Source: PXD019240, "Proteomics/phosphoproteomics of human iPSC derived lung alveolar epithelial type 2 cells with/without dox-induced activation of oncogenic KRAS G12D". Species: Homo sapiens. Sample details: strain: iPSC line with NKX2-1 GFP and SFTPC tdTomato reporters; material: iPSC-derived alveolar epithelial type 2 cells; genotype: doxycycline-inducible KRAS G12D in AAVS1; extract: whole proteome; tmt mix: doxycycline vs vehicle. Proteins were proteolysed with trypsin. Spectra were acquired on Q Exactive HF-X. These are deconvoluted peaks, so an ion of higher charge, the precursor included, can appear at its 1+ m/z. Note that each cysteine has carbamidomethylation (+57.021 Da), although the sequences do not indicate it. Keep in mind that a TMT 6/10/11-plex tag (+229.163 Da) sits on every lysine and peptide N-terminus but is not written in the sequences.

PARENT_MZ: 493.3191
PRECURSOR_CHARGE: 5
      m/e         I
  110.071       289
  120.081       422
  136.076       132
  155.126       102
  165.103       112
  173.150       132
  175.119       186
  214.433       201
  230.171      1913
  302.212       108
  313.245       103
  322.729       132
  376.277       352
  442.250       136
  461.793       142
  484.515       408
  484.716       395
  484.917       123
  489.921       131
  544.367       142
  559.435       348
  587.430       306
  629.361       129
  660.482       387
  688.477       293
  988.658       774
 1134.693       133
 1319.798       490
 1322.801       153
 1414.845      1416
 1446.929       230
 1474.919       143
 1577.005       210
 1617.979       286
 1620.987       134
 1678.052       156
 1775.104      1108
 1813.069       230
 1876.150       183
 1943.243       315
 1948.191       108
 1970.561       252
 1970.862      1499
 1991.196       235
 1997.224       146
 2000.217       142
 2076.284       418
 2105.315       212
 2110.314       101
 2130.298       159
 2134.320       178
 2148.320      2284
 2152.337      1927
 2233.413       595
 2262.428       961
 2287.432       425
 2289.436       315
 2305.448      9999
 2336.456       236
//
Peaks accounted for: 230.171 (whole tag), 1775.104 (y11+), 988.658 (y5+), 660.482 (a2+), 376.277 (y1+), 559.435 (a1+), 587.430 (b1+), 688.477 (b2+), 1446.929 (a8+), 1577.005 (y9+), 1876.150 (y12+), 1678.052 (y10+), 1474.919 (b8+)
Assignment: KTPTSSGKPSAKK [fairly confident]
PTMs: only the fixed ones
Chemical formula: C96[13C]20H201N22[15N]5O29
Intensity explained: 19%
Cleavages seen: 6 of 12
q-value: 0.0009
From protein: DNA topoisomerase 2-beta (TOP2B, Q02880)
Species: Homo sapiens
Observed mass: 2461.559 Da
Residues whose order the peaks leave open: S5-K8, P9-K12